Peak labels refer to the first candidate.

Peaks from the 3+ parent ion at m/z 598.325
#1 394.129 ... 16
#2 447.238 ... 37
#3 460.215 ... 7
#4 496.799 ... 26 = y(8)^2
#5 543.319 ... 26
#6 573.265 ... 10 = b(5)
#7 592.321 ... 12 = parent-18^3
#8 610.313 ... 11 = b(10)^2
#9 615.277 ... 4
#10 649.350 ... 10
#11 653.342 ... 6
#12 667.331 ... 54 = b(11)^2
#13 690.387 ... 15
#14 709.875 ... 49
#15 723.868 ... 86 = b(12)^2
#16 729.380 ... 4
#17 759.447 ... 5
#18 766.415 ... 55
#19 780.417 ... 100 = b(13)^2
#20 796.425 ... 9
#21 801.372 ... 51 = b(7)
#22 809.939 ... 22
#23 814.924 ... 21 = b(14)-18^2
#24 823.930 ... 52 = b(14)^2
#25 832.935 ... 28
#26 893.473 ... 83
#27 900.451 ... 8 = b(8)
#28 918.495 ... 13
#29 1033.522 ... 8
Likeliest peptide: SVDRDLDVYRNLLSK (confidence 99%)
Matched intensity: 52%
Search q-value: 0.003
Protein match: Protein THYLAKOID FORMATION 1, chloroplastic (THF1, Q9SKT0)
Taxon: Arabidopsis thaliana

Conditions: The origin of the sample is Arabidopsis thaliana. Protease: trypsin. Measurements were performed with Q Exactive as the instrument.